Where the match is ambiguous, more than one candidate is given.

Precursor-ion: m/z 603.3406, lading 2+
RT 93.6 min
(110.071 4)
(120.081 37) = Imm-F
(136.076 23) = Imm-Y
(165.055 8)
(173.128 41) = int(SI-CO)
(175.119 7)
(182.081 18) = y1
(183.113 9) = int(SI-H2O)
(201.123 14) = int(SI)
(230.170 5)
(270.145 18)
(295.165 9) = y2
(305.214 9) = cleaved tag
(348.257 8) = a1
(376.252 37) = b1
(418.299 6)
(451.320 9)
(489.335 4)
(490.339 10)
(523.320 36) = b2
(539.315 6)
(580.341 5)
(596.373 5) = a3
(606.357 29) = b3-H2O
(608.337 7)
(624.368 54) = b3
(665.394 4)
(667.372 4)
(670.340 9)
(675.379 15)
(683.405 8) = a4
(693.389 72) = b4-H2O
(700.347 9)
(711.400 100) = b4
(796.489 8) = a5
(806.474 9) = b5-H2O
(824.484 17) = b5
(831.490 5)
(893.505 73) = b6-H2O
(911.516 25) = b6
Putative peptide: (tmtpro)-AFTSISLY, firm, 99%
Modifications: a TMTpro tag on the N-terminus
Formula: C51[13C]7H89N9[15N]2O16
Calculated monoisotopic mass: 1204.6664 Da
Mass error: +0.2 ppm
Share of listed intensity explained: 83%
Species: Rattus norvegicus
Precursor neutral mass: 1204.667 Da

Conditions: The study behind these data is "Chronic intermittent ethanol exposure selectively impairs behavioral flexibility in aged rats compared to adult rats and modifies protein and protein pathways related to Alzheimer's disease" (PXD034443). The sample was taken from Rattus norvegicus. Recorded for this sample: material: hippocampus; time: aged (70 weeks old at start); tmt mix: ethanol gavage and water gavage rats; fraction: 13. Protein cleavage by trypsin. Instrument | Q Exactive HF.